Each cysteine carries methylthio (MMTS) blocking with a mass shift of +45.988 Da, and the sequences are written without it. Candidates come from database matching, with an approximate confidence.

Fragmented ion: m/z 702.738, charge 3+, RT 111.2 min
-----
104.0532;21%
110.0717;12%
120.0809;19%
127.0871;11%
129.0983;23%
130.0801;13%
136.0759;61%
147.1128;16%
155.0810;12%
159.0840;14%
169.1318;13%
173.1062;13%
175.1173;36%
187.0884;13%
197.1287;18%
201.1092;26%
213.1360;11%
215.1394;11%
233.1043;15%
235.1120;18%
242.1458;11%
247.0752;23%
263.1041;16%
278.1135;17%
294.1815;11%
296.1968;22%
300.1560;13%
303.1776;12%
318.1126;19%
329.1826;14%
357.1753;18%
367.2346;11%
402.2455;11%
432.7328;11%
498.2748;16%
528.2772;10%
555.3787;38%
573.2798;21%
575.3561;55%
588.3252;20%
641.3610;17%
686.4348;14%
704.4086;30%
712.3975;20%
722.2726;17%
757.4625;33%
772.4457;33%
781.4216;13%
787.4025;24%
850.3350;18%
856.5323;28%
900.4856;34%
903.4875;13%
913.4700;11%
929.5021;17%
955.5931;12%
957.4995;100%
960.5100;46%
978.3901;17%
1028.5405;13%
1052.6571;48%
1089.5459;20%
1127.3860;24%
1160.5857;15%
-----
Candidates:
1) IREELASTGPPVVAMPVVIK: 99%
Modified residues: none; Molecular formula: C95H164N24O27S; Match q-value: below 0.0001; Observed mass: 2105.192 Da
Assigned peaks:
104.0532  imm M
127.0871  b2-NH3^2+
147.1128  y1
294.1815  int. PPV
296.1968  int. PVV
367.2346  int. PVVA
498.2748  int. PVVAM
528.2772  b4
575.3561  y11^2+
641.3610  b5
712.3975  b6
757.4625  y7
781.4216  b7-H2O
856.5323  y8
900.4856  b8
929.5021  a9
955.5931  y9
957.4995  b9
1052.6571  y10

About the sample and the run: The biological material was derived from Gallus gallus. The digest was prepared with trypsin. The mass spectrometer used for acquisition was Q Exactive.